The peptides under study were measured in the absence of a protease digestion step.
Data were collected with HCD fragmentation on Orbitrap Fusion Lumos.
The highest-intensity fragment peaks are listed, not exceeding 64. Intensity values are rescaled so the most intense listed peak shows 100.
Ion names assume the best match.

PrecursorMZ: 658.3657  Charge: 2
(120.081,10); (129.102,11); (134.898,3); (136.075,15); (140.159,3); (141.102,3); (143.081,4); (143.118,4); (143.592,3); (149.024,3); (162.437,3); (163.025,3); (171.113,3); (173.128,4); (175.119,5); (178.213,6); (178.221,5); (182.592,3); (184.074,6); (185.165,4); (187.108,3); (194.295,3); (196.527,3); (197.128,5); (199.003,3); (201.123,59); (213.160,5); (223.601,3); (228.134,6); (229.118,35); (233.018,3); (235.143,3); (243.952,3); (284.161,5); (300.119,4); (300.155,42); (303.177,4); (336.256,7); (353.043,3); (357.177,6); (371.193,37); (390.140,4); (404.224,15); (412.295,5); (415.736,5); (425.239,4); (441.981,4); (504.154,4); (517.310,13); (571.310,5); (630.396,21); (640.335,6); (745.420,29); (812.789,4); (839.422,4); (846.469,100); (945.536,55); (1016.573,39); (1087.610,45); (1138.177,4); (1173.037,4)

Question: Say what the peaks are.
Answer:
| m/z | ion |
|---|---|
| 175.12 | y1 |
| 303.18 | y2 |
| 404.22 | y3 |
| 517.31 | y4 |
| 630.40 | y5 |
| 745.42 | y6 |
| 846.47 | y7 |
| 945.54 | y8 |
| 1016.57 | y9 |
| 1087.61 | y10 |
| 229.12 | b2 |
| 300.16 | b3 |
| 371.19 | b4 |
| 571.31 | b6 |
| 201.12 | a2 |
| 143.08 | int(AA) |
| 143.12 | int(AV-CO) |
| 171.11 | int(AV) |

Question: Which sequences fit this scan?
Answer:
1) DIAAVTDILTQR [confident, 99%]

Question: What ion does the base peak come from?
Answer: At m/z 846.469: y7, corresponding to the last 7 residues (TDILTQR), charge 1+.

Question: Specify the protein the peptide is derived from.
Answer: Rhotekin (RTKN, Q9BST9), residues 460 to 471.

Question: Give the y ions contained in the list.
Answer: y1, y2, y3, y4, y5, y6, y7, y8, y9 and y10.

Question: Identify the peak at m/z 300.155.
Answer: m/z 300.155 corresponds to b3, i.e. the first 3 residues (DIA), charge 1+.